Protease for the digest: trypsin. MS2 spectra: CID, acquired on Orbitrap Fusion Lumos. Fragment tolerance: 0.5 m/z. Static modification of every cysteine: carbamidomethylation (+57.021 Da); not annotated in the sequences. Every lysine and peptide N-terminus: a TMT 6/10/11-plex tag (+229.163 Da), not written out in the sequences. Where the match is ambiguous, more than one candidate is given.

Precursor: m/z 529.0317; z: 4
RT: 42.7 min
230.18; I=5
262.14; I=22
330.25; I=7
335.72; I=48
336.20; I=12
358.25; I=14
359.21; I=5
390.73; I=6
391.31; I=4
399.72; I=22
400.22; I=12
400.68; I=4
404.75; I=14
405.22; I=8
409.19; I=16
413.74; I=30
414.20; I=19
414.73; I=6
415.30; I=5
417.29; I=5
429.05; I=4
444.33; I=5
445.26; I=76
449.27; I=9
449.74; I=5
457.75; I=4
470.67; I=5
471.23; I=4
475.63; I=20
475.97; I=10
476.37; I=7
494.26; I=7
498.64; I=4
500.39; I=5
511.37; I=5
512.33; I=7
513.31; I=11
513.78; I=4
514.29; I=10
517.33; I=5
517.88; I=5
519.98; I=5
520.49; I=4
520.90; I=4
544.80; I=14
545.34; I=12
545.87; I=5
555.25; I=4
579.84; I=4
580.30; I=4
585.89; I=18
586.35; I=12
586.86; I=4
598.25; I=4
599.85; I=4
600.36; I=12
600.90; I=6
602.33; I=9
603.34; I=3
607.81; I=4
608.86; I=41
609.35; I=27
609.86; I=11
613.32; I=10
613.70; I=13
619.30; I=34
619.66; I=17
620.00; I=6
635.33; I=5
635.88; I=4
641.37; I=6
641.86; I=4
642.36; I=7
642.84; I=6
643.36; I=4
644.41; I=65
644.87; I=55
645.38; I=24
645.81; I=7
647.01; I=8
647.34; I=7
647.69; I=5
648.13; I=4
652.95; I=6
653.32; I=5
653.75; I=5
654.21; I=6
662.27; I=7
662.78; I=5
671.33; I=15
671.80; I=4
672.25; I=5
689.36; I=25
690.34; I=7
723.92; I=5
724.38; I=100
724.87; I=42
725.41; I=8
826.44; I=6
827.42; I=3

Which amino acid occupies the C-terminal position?
Arginine, R.

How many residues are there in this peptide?
Number of residues: 16.

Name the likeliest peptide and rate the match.
1. EWGSHAQTSQIQSIRR (99%)

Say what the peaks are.
644.41 y11²⁺
608.86 y10²⁺
413.74 b5²⁺
689.36 b4
585.89 y15³⁺
671.33 b10²⁺ or b4-H2O
544.80 y9²⁺
545.34 b2
513.31 b7²⁺ or y4-H2O
449.27 b6²⁺
602.33 b3
690.34 b4+i
444.33 y3
603.34 b3+i